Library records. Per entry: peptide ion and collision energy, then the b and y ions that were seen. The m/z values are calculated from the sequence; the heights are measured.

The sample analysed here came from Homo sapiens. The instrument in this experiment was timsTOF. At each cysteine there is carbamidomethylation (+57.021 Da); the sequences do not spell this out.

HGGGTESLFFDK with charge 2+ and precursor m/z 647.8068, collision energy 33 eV
262.14   40.6 [y2]
309.13   50.0 [b4]
409.21   48.6 [y3]
410.18   32.5 [b5]
539.22   26.9 [b6]
556.28   15.6 [y4]
626.25   57.1 [b7]
669.36   37.7 [y5]
739.34   46.7 [b8]
756.39   27.4 [y6]
885.44   18.4 [y7]
886.41   100.0 [b9]
1033.47   26.4 [b10]
1043.50   25.0 [y9]
1100.53   38.2 [y10]
1148.50   34.9 [b11]
1157.55   29.2 [y11]

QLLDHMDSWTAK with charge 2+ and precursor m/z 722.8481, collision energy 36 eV
319.20   31.0 [y3]
355.23   57.2 [b3]
505.28   41.4 [y4]
592.31   37.9 [y5]
607.32   100.0 [b5]
707.34   80.7 [y6]
838.38   38.6 [y7]
853.39   49.0 [b7]
940.42   66.2 [b8]
975.44   29.0 [y8]
1090.46   44.8 [y9]
1203.55   46.9 [y10]
1298.58   24.1 [b11]

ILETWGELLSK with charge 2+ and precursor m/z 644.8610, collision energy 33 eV
227.18   51.7 [b2]
234.14   88.3 [y2]
347.23   41.3 [y3]
356.22   31.7 [b3]
457.27   38.3 [b4]
460.31   16.2 [y4]
589.36   18.3 [y5]
646.38   100.0 [y6]
700.37   62.9 [b6]
829.41   14.2 [b7]
832.46   74.2 [y7]
933.50   31.2 [y8]
942.49   22.1 [b8]
1062.55   78.3 [y9]
1175.63   27.9 [y10]

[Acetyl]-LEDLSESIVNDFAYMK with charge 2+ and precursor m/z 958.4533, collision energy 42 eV
278.15   90.4 [y2]
285.14   77.9 [b2]
400.17   50.0 [b3]
441.22   50.0 [y3]
512.25   50.0 [y4]
513.26   91.4 [b4]
659.32   77.9 [y5]
729.33   69.2 [b6]
816.36   83.6 [b7]
888.39   100.0 [y7]
987.46   70.2 [y8]
1028.51   63.5 [b9]
1187.58   55.8 [y10]
1403.65   45.2 [y12]

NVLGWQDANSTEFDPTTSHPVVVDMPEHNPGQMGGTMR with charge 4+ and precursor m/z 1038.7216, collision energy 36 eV
327.20   30.8 [b3]
384.22   38.5 [b4]
570.30   48.5 [b5]
593.27   60.8 [y11++]
698.36   35.4 [b6]
771.83   100.0 [y14++]
813.39   47.7 [b7]
934.42   58.4 [y9]
1050.97   46.1 [b19++]
1305.61   69.2 [b24++]
1314.57   72.3 [y12]
1315.59   45.4 [b12]
1577.70   57.7 [y29++]

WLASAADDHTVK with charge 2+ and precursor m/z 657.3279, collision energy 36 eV
246.18   64.5 [y2]
371.21   42.8 [b3]
458.24   33.5 [b4]
785.38   30.3 [y7]
856.42   100.0 [y8]
943.45   34.2 [y9]
1014.49   40.8 [y10]
1127.57   59.2 [y11]

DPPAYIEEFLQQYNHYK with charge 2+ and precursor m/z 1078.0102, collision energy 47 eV
310.18   53.6 [y2]
381.18   72.5 [b4]
447.24   100.0 [y3]
544.24   65.2 [b5]
561.28   99.3 [y4]
657.32   55.8 [b6]
724.34   20.3 [y5]
786.37   39.1 [b7]
852.40   54.3 [y6]
915.41   39.1 [b8]
980.46   42.7 [y7]
1062.48   73.2 [b9]
1093.54   33.3 [y8]
1240.61   58.7 [y9]
1498.70   65.2 [y11]
1611.78   28.3 [y12]

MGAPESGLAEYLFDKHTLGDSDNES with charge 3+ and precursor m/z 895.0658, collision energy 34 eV
260.11   55.8 [b3]
486.20   92.0 [b5]
551.19   44.2 [y5]
573.23   44.2 [b6]
659.28   77.9 [y12++]
723.24   98.2 [y7]
743.34   47.8 [b8]
937.37   89.4 [y9]
970.93   75.2 [y17++]
1055.98   61.1 [y19++]
1099.50   68.2 [y20++]
1164.02   78.8 [y21++]
1168.03   40.7 [b22++]
1212.55   69.9 [y22++]
1225.05   49.6 [b23++]
1248.06   58.4 [y23++]
1276.57   100.0 [y24++]